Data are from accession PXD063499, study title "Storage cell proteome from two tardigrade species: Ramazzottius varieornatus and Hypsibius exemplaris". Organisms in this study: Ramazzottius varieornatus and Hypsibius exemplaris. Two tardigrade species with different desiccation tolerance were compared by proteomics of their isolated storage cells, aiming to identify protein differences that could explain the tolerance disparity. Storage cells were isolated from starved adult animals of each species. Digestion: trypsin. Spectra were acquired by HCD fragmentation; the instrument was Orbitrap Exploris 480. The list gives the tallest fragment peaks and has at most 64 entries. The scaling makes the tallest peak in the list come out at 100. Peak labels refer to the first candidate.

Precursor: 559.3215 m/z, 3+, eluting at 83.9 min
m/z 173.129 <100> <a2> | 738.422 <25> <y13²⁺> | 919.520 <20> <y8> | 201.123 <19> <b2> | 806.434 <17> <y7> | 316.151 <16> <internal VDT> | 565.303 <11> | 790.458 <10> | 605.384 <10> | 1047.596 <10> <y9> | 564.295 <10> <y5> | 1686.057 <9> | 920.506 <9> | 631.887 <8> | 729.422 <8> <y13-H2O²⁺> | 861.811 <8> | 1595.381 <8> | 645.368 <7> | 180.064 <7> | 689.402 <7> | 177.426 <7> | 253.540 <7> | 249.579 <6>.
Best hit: TVVDTLKLEITTNTK
How sure: probable, 90%
Formula: C73H130N18O26
Calculated monoisotopic mass: 1674.9404 Da
Mass error: +1.4 ppm
Intensity explained: 66%
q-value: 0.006
From protein: Small ribosomal subunit protein RACK1 (BV898_08827, A0A1W0WPH8)
Protein positions: 274-288
Taxon: Hypsibius exemplaris
Order taken from the database: T1-V2, V3-L6, E9-I10, T11-K15